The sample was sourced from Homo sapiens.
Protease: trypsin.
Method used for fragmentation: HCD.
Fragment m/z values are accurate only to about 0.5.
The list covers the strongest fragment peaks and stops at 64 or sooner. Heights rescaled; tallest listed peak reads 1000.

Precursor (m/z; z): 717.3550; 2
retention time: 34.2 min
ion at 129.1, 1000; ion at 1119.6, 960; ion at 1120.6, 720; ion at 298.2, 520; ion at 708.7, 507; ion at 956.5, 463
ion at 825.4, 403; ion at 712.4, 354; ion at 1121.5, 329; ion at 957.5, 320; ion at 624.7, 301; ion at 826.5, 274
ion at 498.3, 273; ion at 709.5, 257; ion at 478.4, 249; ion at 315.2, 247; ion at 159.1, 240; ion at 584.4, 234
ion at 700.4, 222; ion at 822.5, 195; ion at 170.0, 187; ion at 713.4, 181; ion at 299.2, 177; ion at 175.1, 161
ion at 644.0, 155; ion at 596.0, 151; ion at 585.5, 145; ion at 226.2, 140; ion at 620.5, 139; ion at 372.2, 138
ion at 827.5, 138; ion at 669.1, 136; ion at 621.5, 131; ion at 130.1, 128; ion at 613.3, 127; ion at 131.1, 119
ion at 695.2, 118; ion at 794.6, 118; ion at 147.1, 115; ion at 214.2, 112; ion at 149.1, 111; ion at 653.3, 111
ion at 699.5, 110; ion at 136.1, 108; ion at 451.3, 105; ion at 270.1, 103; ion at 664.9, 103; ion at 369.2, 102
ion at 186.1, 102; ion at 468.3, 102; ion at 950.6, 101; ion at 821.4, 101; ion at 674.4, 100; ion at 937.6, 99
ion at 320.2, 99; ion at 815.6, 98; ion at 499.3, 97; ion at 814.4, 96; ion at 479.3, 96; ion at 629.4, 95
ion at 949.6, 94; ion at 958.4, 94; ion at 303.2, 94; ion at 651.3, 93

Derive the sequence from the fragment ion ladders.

The precursor sits at m/z 717.3550 with charge 2+, so the neutral mass is 1432.695 Da.

y series, C-terminal end first, starting from the mass of water plus a proton (19.018):
y1 175.1: +156.1 = R
y3 369.2: +194.1 = a gap, perhaps G + H, or P + P
y4 498.3: +129.1 = E
y5 613.3: +115.0 = D
y6 712.4: +99.1 = V
y7 825.4: +113.0 = L/I
y8 956.5: +131.1 = M
y9 1119.6: +163.1 = Y
MH+ - last y ion: 314.1 = a gap, perhaps K/Q + W

The b ladder begins at 1.007 (a proton) and is read from the N-terminus:
b2 315.2: +314.2 = a gap, perhaps K/Q + W
b3 478.4: +163.2 = Y
b? 821.4: +343.0 = a gap, not read here

These steps get as far as [314.2 Da]YMLVDE[194.1 Da]R, leaving the gaps open. L stands for leucine or isoleucine, which have the same mass.

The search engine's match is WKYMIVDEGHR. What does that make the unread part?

WK accounts for the 314.2 gap (calc. 314.174).
GH accounts for the 194.1 gap (calc. 194.080).
Calculated mass 1432.692 Da; observed 1432.695 Da.

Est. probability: 0.99
Assigned peaks: 1119.6: y_9, 1120.6: y_9 M+1, 298.2: b_2-17, 708.7: precursor-18(2+), 956.5: y_8, 825.4: y_7, 712.4: y_6, 957.5: y_8 M+1, 624.7: y_10(2+), 826.5: y_7 M+1, 498.3: y_4, 478.4: b_3, 315.2: b_2, 713.4: y_6 M+1, 175.1: y_1, 613.3: y_5, 136.1: Y immonium, 369.2: y_3, 821.4: b_6, 499.3: y_4 M+1, 479.3: b_3 M+1